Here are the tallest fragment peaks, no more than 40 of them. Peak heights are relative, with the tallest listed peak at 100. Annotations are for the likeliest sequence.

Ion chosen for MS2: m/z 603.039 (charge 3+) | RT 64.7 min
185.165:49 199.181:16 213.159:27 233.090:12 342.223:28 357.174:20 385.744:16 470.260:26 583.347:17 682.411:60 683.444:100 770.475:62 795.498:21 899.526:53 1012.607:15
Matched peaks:
185.165 a2
213.159 b2
342.223 y6²⁺
357.174 internal-LNE
385.744 y7²⁺
470.260 internal-LLNE
682.411 b6
683.444 y6
770.475 y7
795.498 b7
899.526 y8
1012.607 y9
Top hit: IVLLNEILESPILNVK (90%)
Formula: C84H147N19O24 | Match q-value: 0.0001 | Source protein: Proteasome activator complex subunit 3 (NEZAVI_LOCUS7365, A0A9P0H8W6) | Organism: Nezara viridula | Observed mass: 1806.095 Da | Residues whose order the peaks leave open: I1-V2, L3-E6, P11-K16

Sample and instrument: The analysed material came from Nezara viridula. Conditions of this sample: material: salivary glands; sex and stage: mature female; extract: soluble protein extract, trypsin digest. The peptides result from digestion with trypsin. Instrument for these spectra: Q Exactive Plus.